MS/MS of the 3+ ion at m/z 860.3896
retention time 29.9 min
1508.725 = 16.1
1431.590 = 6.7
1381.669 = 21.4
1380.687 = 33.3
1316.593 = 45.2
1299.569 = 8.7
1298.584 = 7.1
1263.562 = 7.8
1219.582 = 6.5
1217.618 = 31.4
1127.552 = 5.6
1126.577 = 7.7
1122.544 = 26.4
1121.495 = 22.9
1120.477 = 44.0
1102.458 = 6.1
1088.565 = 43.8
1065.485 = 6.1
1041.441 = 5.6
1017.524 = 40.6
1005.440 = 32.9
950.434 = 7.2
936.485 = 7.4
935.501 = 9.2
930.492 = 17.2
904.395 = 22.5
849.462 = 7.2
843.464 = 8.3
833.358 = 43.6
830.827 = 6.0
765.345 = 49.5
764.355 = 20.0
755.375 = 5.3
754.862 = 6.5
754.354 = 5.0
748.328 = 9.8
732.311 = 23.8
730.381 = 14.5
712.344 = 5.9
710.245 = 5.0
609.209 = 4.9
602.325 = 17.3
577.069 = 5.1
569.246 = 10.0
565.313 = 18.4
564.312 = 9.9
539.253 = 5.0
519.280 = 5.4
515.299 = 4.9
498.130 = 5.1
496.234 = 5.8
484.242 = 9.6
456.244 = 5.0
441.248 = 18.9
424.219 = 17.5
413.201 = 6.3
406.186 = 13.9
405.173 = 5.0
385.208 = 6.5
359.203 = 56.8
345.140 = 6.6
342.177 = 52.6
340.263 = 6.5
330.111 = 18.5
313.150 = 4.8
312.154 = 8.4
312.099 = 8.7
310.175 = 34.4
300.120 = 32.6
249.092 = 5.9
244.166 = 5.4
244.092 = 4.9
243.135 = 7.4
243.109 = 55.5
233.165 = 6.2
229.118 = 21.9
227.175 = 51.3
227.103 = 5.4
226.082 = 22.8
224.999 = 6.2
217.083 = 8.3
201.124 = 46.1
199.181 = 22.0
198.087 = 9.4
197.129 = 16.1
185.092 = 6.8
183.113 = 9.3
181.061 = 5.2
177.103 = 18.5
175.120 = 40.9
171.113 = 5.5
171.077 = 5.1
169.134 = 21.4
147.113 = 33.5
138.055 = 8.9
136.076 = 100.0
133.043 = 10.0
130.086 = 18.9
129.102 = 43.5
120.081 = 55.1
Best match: NQVVLTM(ox)TNMDPVDTATYYC(cam)AR
Probability correct: 70%
Close rivals: NQVVLTMTNM(ox)DPVDTATYYC(cam)AR 30%
Too few site-determining ions to place the modification firmly.
Fragment annotation (best match): 133.04 = imm. C(cam), 136.08 = imm. Y, 175.12 = y1, 226.08 = b2-17, 243.11 = b2, 312.15 = internal-DPV, 342.18 = b3, 406.19 = y3, 413.20 = internal-PVDT, 424.22 = b4-17, 441.25 = b4, 484.24 = internal-PVDTA, 569.25 = y4, 732.31 = y5, 833.36 = y6, 904.40 = y7, 1005.44 = y8, 1017.52 = b9, 1102.46 = y9-18, 1120.48 = y9, 1263.56 = b11, 1298.58 = y11-18, 1299.57 = y11-17, 1316.59 = y11

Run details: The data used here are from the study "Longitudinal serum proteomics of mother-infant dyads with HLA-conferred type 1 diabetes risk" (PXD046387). Species sampled: Homo sapiens. Sample details: material: serum; clinical group: HLA-conferred type 1 diabetes risk. Protease for the digest: trypsin. Instrument: Q Exactive HF; fragmentation: HCD.